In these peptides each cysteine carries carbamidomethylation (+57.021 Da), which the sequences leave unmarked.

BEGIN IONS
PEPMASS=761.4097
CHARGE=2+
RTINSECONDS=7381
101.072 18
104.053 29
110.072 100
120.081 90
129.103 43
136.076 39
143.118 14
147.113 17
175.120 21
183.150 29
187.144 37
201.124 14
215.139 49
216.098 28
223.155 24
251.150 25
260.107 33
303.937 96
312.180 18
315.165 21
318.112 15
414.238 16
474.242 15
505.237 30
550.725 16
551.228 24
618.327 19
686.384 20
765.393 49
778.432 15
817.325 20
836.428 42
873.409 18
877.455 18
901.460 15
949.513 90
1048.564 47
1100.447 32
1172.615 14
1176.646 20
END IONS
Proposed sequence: TLMQVLAFLSQDR (99%)
Modified residues: none; Calculated mass: 1520.8021 Da; Precursor mass error: +1.8 ppm; Bond coverage: 9 of 12; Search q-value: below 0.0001; Precursor neutral mass: 1520.805 Da; Residues whose order the peaks leave open: T1-L2, S10-D12
Assignments:
mz,ion
101.072,imm Q
104.053,imm M
120.081,imm F
175.120,y1
187.144,a2
201.124,int LS
215.139,b2
216.098,int SQ
260.107,int MQ
474.242,b4
505.237,y4
618.327,y5
686.384,b6
765.393,y6
836.428,y7
949.513,y8
1048.564,y9
1176.646,y10

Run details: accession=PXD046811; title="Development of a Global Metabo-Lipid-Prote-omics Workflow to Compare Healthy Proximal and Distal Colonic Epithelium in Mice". The sample derives from Mus musculus. Sample details: genotype: wild type; health: healthy. The protein sample was treated with trypsin for digestion. The instrument was Q Exactive HF-X, and the fragmentation method was HCD.